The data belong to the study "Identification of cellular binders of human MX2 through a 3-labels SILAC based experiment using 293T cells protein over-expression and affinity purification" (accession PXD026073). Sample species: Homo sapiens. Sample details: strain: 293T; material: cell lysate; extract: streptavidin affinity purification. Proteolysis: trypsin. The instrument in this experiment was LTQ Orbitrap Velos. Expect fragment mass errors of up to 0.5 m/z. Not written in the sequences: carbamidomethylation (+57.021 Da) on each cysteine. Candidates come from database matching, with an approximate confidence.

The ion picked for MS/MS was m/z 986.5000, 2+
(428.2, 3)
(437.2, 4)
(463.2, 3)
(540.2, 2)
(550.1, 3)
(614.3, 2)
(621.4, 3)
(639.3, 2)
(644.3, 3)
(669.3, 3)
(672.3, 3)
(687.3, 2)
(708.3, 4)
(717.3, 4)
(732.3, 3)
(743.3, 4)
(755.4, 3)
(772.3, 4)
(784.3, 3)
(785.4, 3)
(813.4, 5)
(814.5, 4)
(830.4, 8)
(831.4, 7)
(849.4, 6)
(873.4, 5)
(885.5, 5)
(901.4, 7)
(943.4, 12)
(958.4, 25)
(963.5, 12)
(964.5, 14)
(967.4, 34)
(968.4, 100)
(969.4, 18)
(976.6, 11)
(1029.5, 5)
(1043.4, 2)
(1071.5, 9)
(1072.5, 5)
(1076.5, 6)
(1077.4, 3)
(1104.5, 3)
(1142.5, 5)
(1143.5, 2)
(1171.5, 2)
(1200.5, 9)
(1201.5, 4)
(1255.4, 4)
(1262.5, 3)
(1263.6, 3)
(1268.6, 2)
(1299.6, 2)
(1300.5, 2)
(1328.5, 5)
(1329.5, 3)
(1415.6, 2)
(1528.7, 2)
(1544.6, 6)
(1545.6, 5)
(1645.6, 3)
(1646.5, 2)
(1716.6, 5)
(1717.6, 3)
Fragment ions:
- 428.2: y4
- 644.3: y6 +SE
- 772.3: y7 +Q
- 901.4: y8 +E
- 1029.5: y9 +Q
- 1142.5: y10 +L
- 1528.7: y13 +SWL
- 717.3: b5
- 830.4: b6 +L
- 943.4: b7 +L
- 1071.5: b8 +Q
- 1200.5: b9 +E
- 1328.5: b10 +Q
- 1415.6: b11 +S
- 1544.6: b12 +E
- 1645.6: b13 +T
- 1716.6: b14 +A
- 540.2: y5-NH3
- 813.4: b6-NH3
- 1300.5: a10
- 1072.5: b8 13C
- 1143.5: y10 13C
- 1201.5: b9 13C
- 1329.5: b10 13C
- 1545.6: b12 13C
- 1646.5: b13 13C
- 1717.6: b14 13C
Leading candidate: NR(+10.01)YSWLLQEQSETATK(+8.01) (firm, 99%)
PTMs: a heavy SILAC label on R2 and a heavy SILAC label on K16 | Monoisotopic mass: 1970.9817 Da | Error: +1.9 ppm | Share of listed intensity explained: 29% | Backbone bonds with an ion: 11 of 15 | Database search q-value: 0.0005 | Taxon: Homo sapiens | Observed mass: 1970.985 Da